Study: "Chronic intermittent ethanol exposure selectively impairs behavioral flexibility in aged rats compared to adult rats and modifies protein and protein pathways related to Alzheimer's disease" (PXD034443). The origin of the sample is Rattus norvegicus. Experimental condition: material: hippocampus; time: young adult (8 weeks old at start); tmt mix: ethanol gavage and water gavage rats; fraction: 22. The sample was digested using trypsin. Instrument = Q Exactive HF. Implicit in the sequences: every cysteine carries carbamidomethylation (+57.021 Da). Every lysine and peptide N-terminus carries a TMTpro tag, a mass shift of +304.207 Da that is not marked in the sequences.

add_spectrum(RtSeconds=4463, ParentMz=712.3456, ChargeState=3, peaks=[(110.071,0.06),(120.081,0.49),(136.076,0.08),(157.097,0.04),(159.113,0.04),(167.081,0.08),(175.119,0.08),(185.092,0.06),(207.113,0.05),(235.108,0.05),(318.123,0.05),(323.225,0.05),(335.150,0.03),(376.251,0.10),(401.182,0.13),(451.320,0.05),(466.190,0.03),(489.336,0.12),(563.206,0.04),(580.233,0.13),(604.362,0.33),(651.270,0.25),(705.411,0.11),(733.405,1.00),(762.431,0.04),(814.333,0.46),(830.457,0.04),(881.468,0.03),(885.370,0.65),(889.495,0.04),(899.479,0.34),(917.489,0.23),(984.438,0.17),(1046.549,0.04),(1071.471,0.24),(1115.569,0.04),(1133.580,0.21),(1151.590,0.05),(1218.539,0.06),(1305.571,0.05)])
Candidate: AIDEPSFSVAYANMCR (99%)
Elemental formula: C86[13C]7H144N22[15N]2O29S2 | Error: +0.1 ppm | Backbone bonds with an ion: 15 of 15 | Neutral mass: 2134.015 Da | Order not fixed by the main ion series: none
Explained peaks:
  733.405 b4
  885.370 y7
  120.081 imm. F
  814.333 y6
  899.479 b6-H2O
  604.362 b3
  651.270 y5
  1071.471 y9
  917.489 b6
  1133.580 b8-H2O
  984.438 y8
  580.233 y4
  489.336 b2
  705.411 a4
  376.251 b1
  136.076 imm. Y
  167.081 internal-PS-H2O
  175.119 y1
  1218.539 y10
  185.092 internal-PS
  1151.590 b8
  318.123 y2-NH3
  207.113 internal-SF-CO
  235.108 internal-SF
  1305.571 y11
  157.097 internal-PS-CO
  889.495 a6
  1046.549 b7-H2O
  563.206 y4-NH3
  830.457 b5
  335.150 y2
  466.190 y3